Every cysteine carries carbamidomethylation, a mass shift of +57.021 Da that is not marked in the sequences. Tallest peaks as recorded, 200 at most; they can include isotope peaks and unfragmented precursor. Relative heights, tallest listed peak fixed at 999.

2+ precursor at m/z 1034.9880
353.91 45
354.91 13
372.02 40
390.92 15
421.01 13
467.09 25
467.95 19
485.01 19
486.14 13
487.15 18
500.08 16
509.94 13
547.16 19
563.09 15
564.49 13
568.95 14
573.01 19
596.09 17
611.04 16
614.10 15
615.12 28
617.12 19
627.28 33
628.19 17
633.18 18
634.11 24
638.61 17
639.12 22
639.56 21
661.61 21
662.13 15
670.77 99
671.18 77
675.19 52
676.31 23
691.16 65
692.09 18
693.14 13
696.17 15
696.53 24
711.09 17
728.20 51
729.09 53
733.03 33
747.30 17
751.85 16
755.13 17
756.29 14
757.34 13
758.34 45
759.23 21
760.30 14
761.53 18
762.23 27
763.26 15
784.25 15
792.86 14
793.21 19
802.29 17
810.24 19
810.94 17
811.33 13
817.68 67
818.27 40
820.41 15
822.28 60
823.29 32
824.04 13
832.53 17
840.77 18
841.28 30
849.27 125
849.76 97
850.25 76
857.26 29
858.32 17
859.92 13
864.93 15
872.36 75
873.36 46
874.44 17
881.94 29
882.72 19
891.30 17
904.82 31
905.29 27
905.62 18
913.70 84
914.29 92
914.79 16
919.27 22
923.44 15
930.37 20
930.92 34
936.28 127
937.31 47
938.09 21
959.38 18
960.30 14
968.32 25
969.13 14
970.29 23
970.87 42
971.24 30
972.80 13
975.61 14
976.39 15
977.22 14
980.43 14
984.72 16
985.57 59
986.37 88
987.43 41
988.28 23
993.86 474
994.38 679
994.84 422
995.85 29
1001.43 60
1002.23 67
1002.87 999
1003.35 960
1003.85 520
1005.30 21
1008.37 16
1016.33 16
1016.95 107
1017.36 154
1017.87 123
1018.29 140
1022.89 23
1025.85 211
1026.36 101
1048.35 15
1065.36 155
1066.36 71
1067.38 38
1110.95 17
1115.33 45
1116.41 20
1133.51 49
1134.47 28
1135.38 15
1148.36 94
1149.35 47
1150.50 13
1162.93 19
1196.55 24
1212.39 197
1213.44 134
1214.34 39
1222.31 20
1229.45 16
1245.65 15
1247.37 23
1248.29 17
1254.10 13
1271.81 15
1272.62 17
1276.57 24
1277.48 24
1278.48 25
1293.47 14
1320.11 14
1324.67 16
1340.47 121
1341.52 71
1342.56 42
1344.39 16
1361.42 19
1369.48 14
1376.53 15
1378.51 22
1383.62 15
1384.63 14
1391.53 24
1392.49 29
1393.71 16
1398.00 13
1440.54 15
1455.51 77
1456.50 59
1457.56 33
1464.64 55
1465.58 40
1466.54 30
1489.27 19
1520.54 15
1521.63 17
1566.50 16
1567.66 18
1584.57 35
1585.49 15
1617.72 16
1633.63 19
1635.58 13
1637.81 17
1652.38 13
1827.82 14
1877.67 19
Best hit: EIELEDKFENMGAQM[Oxidation]LR, moderate, 80%; EIELEDKFENM[Oxidation]GAQMLR, very low, 15%
Explained peaks (top candidate):
b3-H2O 353.91
b3-H2O iso1 354.91
b3 372.02
b4-H2O 467.09
y5 634.11
y11++ 670.77
y6 691.16
y6 iso1 692.09
b6 729.09
y7 822.28
y7 iso1 823.29
y14++ 849.27
b7 857.26
b7 iso1 858.32
y15++ 914.29
y8-NH3 919.27
y8 936.28
y8 iso1 937.31
b8-H2O 986.37
precursor-H2O++ 1025.85
y9 1065.36
y9 iso1 1066.36
b9-H2O 1115.33
b9 1133.51
b9 iso1 1134.47
y10 1212.39
y10 iso1 1213.44
b10 1247.37
b10 iso1 1248.29
y11 1340.47
y11 iso1 1341.52
b11 1378.51
y12 1455.51
y12 iso1 1456.50
y13 1584.57
y13 iso1 1585.49

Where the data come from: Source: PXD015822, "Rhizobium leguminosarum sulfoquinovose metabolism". The sample comes from Rhizobium cf. leguminosarum. Sample conditions: material: whole cell lysate; treatment: sulfoquinovose. Protein digestion was performed with trypsin. The spectra come from LTQ Orbitrap Elite, and fragmentation was by CID. MS2 resolution: low (0.5 m/z tolerance).